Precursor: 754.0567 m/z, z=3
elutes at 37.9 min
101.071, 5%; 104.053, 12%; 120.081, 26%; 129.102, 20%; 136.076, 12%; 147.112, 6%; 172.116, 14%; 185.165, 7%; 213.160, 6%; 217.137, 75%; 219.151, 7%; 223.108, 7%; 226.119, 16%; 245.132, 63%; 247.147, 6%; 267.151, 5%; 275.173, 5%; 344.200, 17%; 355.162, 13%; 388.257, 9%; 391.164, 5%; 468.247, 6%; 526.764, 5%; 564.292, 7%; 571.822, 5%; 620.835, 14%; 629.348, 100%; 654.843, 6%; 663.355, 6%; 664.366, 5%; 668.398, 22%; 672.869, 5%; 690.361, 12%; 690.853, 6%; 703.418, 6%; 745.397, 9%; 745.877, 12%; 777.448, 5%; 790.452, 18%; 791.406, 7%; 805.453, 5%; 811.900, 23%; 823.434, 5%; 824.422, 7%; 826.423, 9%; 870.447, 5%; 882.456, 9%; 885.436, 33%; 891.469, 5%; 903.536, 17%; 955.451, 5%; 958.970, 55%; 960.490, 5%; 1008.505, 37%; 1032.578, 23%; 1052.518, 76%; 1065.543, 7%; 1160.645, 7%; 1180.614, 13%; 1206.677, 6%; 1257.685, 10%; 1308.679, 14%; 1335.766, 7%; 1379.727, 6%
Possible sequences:
#1 MLVFFDQAGAKPEYVFNQR, 0.90
Chemical formula: C105H154N26O28S | Calculated mass: 2259.1147 Da | Error: +14.9 ppm | Matched intensity: 57% | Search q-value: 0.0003 | Protein: TonB-dependent receptor plug (Celly_1794, F0RBY3) | Residues: 922-940 | Stretches of unproven order: M1-L2, D6-Q7, G9-A10, P12-E13, F16-R19
Assigned peaks: 564.292 (y(4)) | 663.355 (y(5)) | 826.423 (y(6)) | 1052.518 (y(8)) | 526.764 (y(8)++) | 1180.614 (y(9)) | 1308.679 (y(11)) | 654.843 (y(11)++) | 1379.727 (y(12)) | 690.361 (y(12)++) | 811.900 (y(14)++) | 885.436 (y(15)++) | 958.970 (y(16)++) | 1008.505 (y(17)++) | 245.132 (b(2)) | 344.200 (b(3)) | 745.877 (y(13)-NH3++) | 217.137 (a(2)) | 185.165 (int. LV-CO) | 213.160 (int. LV) | 219.151 (int. VF-CO) | 247.147 (int. VF) | 391.164 (int. FDQ) | 101.071 (Q immonium) | 104.053 (M immonium) | 120.081 (F immonium) | 136.076 (Y immonium)

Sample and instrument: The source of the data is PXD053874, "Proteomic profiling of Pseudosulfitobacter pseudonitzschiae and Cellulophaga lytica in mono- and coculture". The study's record names Cellulophaga lytica and Pseudosulfitobacter pseudonitzschiae. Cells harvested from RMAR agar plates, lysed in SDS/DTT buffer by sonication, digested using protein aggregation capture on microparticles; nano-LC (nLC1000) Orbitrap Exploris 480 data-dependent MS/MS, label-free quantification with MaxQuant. Conditions of this sample: material: cells from agar colonies; medium: RMAR agar (1.2% agar). Proteins were subjected to digestion with trypsin. Recorded with HCD fragmentation (instrument: Orbitrap Exploris 480).